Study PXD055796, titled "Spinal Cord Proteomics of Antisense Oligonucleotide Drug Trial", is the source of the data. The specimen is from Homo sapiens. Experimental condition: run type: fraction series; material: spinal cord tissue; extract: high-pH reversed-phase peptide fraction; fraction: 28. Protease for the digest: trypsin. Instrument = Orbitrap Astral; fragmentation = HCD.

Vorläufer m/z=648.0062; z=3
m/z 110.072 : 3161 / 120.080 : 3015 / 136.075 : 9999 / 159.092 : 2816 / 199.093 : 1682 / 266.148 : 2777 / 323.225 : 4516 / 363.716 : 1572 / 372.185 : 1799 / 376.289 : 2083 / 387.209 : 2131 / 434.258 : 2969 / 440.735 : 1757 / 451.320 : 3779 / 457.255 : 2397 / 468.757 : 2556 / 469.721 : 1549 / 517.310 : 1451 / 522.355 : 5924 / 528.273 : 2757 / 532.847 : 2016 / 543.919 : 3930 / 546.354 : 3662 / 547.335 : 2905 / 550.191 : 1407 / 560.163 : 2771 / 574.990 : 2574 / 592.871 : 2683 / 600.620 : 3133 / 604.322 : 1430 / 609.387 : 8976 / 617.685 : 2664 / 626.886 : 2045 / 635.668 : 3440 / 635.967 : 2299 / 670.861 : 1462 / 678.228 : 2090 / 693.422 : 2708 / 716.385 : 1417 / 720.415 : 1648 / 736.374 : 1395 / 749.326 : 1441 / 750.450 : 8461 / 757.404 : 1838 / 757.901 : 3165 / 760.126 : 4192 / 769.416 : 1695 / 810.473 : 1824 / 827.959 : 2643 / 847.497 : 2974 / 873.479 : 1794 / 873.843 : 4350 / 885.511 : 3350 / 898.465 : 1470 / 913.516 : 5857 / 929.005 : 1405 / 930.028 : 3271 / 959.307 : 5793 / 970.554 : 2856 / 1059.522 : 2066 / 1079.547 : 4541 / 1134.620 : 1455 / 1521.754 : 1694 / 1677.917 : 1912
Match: [TMTpro]-IGAFGYMEC[Carbamidomethyl]SAK[TMTpro] - high
Elemental formula: C74[13C]14H138N16[15N]4O24S2 | Monoisotopic mass: 1940.9985 Da | Error: -0.9 ppm | Share of listed intensity explained: 32% | Bonds covered: 9 of 11 | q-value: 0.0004 | Stretches of unproven order: I1-A3
Interpreted peaks:
120.080,imm(F)
136.075,imm(Y)
440.735,y5-H2O++
451.320,y1+
522.355,y2+
546.354,b3+
609.387,y3+
693.422,b4+
750.450,b5+
769.416,y4+
885.511,a6+
898.465,y5+
913.516,b6+